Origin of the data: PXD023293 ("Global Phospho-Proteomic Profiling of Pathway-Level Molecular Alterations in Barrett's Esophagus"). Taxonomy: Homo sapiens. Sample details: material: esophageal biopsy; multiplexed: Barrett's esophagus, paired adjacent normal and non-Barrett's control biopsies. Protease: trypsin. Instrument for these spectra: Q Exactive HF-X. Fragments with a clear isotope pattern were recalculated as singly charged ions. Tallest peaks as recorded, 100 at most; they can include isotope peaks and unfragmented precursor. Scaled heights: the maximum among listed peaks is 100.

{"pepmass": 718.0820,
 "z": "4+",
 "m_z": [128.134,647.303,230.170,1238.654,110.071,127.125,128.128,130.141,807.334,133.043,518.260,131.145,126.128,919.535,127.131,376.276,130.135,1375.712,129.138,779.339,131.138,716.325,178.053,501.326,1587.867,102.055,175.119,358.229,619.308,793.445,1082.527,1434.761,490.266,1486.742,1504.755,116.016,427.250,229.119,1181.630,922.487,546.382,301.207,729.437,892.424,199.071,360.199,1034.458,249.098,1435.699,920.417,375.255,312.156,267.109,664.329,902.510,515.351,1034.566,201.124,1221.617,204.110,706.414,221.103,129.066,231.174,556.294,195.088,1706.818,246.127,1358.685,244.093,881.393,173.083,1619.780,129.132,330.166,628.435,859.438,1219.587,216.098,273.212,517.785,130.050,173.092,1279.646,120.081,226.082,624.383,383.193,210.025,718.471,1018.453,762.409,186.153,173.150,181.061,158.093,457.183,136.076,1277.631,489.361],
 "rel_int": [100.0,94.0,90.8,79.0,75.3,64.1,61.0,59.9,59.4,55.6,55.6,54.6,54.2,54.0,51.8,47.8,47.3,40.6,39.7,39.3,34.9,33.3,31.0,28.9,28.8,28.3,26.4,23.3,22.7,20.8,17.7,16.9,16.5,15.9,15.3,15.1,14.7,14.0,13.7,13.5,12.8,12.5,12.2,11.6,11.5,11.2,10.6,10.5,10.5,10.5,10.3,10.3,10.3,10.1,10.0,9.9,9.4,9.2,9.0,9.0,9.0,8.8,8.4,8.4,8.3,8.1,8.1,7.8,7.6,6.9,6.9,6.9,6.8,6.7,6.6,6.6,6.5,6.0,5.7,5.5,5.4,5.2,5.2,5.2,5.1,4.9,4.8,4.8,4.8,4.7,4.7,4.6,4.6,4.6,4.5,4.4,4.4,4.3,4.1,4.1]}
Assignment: (tmt)-AGC(cam)EC(cam)LNESDEHGFDNC(cam)LRK(tmt) 99%
Mods: a TMT 6/10/11-plex tag on the N-terminus, carbamidomethylation on C3, carbamidomethylation on C5, carbamidomethylation on C17 and a TMT 6/10/11-plex tag on K20; Chemical formula: C111[13C]8H187N33[15N]2O41S3; Calculated mass: 2868.2995 Da; Share of listed intensity explained: 75%; Backbone bonds with an ion: 16 of 19; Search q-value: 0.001; Protein match: Thioredoxin-like protein 1 (TXNL1, O43396); Species: Homo sapiens
Matched peaks:
102.055 → imm(E)
110.071 → imm(H)
120.081 → imm(F)
126.128 → tag reporter
127.125 → tag reporter
127.131 → tag reporter
128.128 → tag reporter
128.134 → tag reporter
129.132 → tag reporter
129.138 → tag reporter
130.135 → tag reporter
130.141 → tag reporter
131.138 → tag reporter
131.145 → tag reporter
133.043 → imm(C(cam))
195.088 → int. HG
216.098 → int. NE-CO
226.082 → int. NE-H2O
230.170 → cleaved tag
231.174 → cleaved tag iso1
244.093 → int. NE
249.098 → int. EH-H2O
267.109 → int. EH
273.212 → a1
301.207 → b1
358.229 → b2
376.276 → y1
457.183 → int. HGFD
490.266 → a3
515.351 → y2-NH3
517.785 → y6²⁺
518.260 → b3
619.308 → a4
628.435 → y3-NH3
647.303 → b4
779.339 → a5
807.334 → b5
892.424 → a6
902.510 → y5-NH3
919.535 → y5
920.417 → b6
1034.458 → b7
1034.566 → y6
1181.630 → y7
1221.617 → y8-NH3
1238.654 → y8
1358.685 → y9-NH3
1375.712 → y9
1486.742 → y10-H2O
1504.755 → y10
1619.780 → y11
1706.818 → y12